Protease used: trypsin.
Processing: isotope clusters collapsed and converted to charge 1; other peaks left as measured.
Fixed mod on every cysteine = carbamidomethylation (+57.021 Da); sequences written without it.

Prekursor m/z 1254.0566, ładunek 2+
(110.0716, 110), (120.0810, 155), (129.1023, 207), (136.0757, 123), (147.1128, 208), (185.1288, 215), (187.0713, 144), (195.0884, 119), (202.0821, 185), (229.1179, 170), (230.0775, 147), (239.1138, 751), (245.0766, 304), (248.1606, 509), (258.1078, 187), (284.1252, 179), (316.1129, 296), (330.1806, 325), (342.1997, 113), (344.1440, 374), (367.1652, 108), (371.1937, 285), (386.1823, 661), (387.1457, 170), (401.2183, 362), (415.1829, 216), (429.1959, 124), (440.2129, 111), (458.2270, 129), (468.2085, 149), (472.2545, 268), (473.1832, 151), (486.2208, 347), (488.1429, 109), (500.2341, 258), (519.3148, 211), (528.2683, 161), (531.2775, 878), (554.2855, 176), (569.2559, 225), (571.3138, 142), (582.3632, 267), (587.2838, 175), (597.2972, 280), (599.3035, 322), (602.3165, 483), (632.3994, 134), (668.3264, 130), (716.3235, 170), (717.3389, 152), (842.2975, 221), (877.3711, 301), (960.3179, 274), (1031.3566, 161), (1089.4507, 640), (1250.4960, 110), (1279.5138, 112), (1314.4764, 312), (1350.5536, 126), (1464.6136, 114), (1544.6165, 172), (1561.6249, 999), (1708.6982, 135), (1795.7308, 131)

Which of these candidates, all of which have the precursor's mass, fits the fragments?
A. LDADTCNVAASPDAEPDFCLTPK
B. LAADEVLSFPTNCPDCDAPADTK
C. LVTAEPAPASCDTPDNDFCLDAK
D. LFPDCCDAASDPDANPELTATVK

Chosen: B (LAADEVLSFPTNCPDCDAPADTK).

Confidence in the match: firm
Fragment assignments:
- immonium F, 120.0810
- y(1)-H2O, 129.1023
- y(1), 147.1128
- b(2), 185.1288
- y(2), 248.1606
- internal AAD, 258.1078
- internal DAP, 284.1252
- internal ADE, 316.1129
- internal EVL, 342.1997
- internal DEV, 344.1440
- b(4), 371.1937
- internal ADEV, 415.1829
- internal PTNC, 473.1832
- internal PDCD, 488.1429
- b(5), 500.2341
- y(5), 531.2775
- b(6), 599.3035
- y(6), 602.3165
- y(7), 717.3389
- y(8), 877.3711
- y(10), 1089.4507
- y(14), 1561.6249
- y(15), 1708.6982
- y(16), 1795.7308